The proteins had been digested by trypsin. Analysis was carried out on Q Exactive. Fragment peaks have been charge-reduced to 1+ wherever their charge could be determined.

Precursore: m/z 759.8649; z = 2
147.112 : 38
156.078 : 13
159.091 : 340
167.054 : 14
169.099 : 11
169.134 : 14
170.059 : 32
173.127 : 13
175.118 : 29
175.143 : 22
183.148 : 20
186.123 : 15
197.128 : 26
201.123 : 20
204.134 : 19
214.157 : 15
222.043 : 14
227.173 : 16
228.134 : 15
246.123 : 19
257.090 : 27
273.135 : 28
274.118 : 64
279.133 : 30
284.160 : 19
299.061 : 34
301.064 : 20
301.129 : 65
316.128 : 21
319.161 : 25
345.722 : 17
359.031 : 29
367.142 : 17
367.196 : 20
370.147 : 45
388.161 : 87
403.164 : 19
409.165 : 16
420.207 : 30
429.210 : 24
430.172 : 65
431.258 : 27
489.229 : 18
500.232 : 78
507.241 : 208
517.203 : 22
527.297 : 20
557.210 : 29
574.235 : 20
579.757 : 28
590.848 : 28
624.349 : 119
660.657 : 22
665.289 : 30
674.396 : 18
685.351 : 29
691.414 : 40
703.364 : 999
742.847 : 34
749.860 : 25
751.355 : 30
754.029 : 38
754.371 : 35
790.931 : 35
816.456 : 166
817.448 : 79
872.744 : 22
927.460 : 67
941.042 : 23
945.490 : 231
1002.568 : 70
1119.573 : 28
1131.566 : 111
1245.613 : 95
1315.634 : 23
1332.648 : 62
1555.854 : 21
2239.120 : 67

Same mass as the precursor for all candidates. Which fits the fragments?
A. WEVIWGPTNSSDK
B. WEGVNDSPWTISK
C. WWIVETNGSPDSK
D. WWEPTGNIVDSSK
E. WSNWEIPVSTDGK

Answer: E

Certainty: 99%
What each peak is: 147.112: y1; 204.134: y2; 319.161: y3; 420.207: y4; 507.241: y5; 703.364: y7; 816.456: y8; 945.490: y9; 1131.566: y10; 1245.613: y11; 1332.648: y12; 274.118: b2; 388.161: b3; 574.235: b4; 186.123: y2-H2O; 489.229: y5-H2O; 685.351: y7-H2O; 1315.634: y12-NH3; 370.147: b3-H2O; 557.210: b4-NH3; 246.123: a2; 751.355: precursor-NH3++; 169.134: internal PV-CO; 197.128: internal PV; 273.135: internal NW-CO; 284.160: internal PVS; 301.129: internal NW; 316.128: internal WE; 429.210: internal WEI; 430.172: internal NWE; 500.232: internal PVSTD; 517.203: internal SNWE; 159.091: immonium W